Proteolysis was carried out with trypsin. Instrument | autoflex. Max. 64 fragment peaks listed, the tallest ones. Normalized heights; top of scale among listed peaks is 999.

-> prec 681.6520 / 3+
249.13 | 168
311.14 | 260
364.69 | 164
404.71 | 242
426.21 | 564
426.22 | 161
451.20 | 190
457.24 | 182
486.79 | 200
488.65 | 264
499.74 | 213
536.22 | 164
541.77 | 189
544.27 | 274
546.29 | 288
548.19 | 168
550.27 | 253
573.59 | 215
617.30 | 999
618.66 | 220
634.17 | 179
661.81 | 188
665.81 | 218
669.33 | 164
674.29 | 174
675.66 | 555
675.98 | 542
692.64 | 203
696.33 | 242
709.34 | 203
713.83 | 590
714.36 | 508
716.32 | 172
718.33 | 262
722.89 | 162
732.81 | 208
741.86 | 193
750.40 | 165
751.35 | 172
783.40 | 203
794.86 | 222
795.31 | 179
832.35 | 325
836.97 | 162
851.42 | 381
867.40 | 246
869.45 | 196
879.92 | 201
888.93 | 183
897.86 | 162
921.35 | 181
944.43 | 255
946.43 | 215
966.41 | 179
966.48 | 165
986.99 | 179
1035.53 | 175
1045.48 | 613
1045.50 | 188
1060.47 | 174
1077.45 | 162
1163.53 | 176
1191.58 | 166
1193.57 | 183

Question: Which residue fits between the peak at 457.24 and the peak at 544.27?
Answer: The distance between the peaks is 87.03, which fits the residue mass of serine (S), 87.03.

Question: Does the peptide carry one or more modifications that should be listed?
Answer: Affirmative: deamidation on N13.

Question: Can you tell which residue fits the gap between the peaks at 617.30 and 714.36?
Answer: For a gap of 97.06, the match is proline (P), with residue mass 97.05.

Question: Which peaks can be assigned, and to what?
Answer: [(617.30, "b5"), (1045.48, "y9"), (713.83, "y12^2+"), (675.66, "precursor-H2O^3+"), (675.98, "precursor-NH3^3+"), (714.36, "b6"), (851.42, "b7"), (544.27, "y4"), (944.43, "y8"), (550.27, "b9^2+"), (867.40, "b15^2+"), (696.33, "b6-H2O"), (499.74, "b8^2+"), (457.24, "y3"), (716.32, "y6"), (426.22, "b7^2+")]

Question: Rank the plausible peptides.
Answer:
1. FRPSEPHFTLDGN(+0.98)SFYK 0.95

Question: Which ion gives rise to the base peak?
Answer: m/z 617.30 is assigned as b5, that is, the first 5 residues (FRPSE), charge 1+.